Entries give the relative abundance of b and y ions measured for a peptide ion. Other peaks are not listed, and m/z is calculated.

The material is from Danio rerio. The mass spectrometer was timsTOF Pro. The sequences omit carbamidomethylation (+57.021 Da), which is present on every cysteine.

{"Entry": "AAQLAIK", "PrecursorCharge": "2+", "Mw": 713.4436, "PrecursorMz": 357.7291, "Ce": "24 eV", "peaks": [[260.20, 0.425, "y_2"], [271.14, 0.425, "b_3"], [331.23, 0.582, "y_3"], [384.22, 0.261, "b_4"], [444.32, 1.000, "y_4"], [568.35, 0.343, "b_6"], [572.38, 0.425, "y_5"], [643.41, 0.620, "y_6"]]}

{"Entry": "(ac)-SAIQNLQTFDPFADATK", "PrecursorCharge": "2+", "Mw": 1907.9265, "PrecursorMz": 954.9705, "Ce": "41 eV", "peaks": [[201.09, 0.317, "b_2"], [248.16, 0.422, "y_2"], [314.17, 1.000, "b_3"], [319.20, 0.590, "y_3"], [434.22, 0.590, "y_4"], [442.23, 0.211, "b_4"], [505.26, 0.273, "y_5"], [556.27, 0.534, "b_5"], [652.33, 0.062, "y_6"], [669.36, 0.578, "b_6"], [749.38, 0.143, "y_7"], [797.42, 0.130, "b_7"], [864.41, 0.404, "y_8"], [898.46, 0.137, "b_8"], [1011.48, 0.062, "y_9"], [1112.53, 0.273, "y_10"], [1240.58, 0.124, "y_11"], [1467.71, 0.062, "y_13"]]}

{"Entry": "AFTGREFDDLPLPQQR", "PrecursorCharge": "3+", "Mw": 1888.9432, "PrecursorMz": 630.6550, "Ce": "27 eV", "peaks": [[264.65, 1.000, "y_4^2"], [369.72, 0.894, "y_6^2"], [431.24, 0.253, "y_3"], [520.23, 0.640, "b_9^2"], [528.29, 0.760, "y_4"], [576.77, 0.413, "b_10^2"], [625.30, 0.573, "b_11^2"], [641.37, 0.586, "y_5"], [738.43, 0.667, "y_6"], [836.43, 0.573, "y_14^2"], [851.51, 0.120, "y_7"], [924.42, 0.293, "b_8"], [1039.45, 0.600, "b_9"], [1152.53, 0.693, "b_10"]]}

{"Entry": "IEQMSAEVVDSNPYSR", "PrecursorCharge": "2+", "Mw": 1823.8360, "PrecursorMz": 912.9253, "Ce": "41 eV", "peaks": [[243.13, 0.637, "b_2"], [262.15, 0.314, "y_2"], [371.19, 1.000, "b_3"], [425.21, 0.097, "y_3"], [502.23, 0.339, "b_4"], [522.27, 0.734, "y_4"], [589.27, 0.403, "b_5"], [636.31, 0.073, "y_5"], [660.30, 0.153, "b_6"], [723.34, 0.234, "y_6"], [789.34, 0.242, "b_7"], [838.37, 0.347, "y_7"], [888.41, 0.145, "b_8"], [937.44, 0.371, "y_8"], [987.48, 0.185, "b_9"], [1036.51, 0.242, "y_9"], [1102.51, 0.161, "b_10"], [1165.55, 0.169, "y_10"], [1236.59, 0.121, "y_11"], [1303.58, 0.339, "b_12"], [1323.62, 0.331, "y_12"]]}

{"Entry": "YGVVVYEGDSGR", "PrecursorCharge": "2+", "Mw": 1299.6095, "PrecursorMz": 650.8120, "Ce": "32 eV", "peaks": [[221.09, 0.111, "b_2"], [319.17, 0.244, "y_3"], [320.16, 1.000, "b_3"], [419.23, 0.567, "b_4"], [434.20, 0.111, "y_4"], [491.22, 0.611, "y_5"], [518.30, 0.344, "b_5"], [620.26, 0.411, "y_6"], [681.36, 0.211, "b_6"], [783.33, 0.100, "y_7"], [867.42, 0.355, "b_8"], [882.40, 0.278, "y_8"], [981.46, 0.133, "y_9"], [1137.55, 0.100, "y_11"]]}